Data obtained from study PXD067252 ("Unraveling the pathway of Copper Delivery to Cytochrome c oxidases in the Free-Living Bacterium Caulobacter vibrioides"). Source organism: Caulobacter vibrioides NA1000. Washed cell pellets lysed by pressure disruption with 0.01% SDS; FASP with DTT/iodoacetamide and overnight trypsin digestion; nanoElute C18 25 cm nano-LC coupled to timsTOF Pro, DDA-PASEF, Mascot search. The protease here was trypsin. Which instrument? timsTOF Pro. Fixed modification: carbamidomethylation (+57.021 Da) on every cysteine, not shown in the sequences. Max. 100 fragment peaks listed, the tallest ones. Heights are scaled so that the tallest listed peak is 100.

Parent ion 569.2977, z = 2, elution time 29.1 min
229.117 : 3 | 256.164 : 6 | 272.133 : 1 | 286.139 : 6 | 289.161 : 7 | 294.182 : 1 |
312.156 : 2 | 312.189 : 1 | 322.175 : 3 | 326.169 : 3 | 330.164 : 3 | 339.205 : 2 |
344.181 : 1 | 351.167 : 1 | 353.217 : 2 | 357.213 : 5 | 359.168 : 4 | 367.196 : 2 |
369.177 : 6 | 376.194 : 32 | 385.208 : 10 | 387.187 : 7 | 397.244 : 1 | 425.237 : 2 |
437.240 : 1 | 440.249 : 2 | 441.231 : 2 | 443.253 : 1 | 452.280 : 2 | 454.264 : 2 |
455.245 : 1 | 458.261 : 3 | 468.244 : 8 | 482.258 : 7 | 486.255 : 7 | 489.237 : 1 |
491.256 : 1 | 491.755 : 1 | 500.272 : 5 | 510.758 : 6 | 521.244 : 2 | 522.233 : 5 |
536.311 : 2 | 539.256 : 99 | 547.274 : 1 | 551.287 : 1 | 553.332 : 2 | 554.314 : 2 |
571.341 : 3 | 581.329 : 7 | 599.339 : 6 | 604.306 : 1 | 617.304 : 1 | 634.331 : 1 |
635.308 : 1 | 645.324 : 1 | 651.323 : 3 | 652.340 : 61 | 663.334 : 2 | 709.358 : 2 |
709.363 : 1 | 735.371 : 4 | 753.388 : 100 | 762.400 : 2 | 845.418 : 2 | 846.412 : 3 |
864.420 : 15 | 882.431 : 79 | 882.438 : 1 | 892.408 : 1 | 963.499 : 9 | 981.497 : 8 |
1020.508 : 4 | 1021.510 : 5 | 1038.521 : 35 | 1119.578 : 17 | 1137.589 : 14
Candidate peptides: {"VGVETLYSGGR": "almost certain, 99%"}
Modified residues: none | Calculated monoisotopic mass: 1136.5826 Da | Cleavages seen: 8 of 10 | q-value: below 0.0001 | Protein: Stomatin/prohibitin-related protein (CCNA_02619, A0A0H3CA87) | Position in protein: 172-182 | Observed mass: 1136.581 Da | Residues whose order the peaks leave open: G9-R11
Fragment matches:
- int. VE, 229.117
- b3, 256.164
- y3-NH3, 272.133
- int. GVE, 286.139
- y3, 289.161
- int. VET-H2O, 312.156
- int. ETL-H2O, 326.169
- int. VET, 330.164
- int. ETL, 344.181
- a4, 357.213
- y4-NH3, 359.168
- b4-H2O, 367.196
- y4, 376.194
- b4, 385.208
- int. GVET, 387.187
- int. VETL, 443.253
- a5, 458.261
- b5-H2O, 468.244
- b5, 486.255
- y9 2+, 491.256
- y9 2+ 13C, 491.755
- y10-H2O 2+, 510.758
- y5-H2O, 521.244
- y5-NH3, 522.233
- y5, 539.256
- a6, 571.341
- b6-H2O, 581.329
- b6, 599.339
- y6-H2O, 634.331
- y6-NH3, 635.308
- y6, 652.340
- y7-H2O, 735.371
- y7, 753.388
- b7, 762.400
- y8-H2O, 864.420
- y8, 882.431
- y9, 981.497
- y10-H2O, 1020.508
- y10, 1038.521
- parent, 1137.589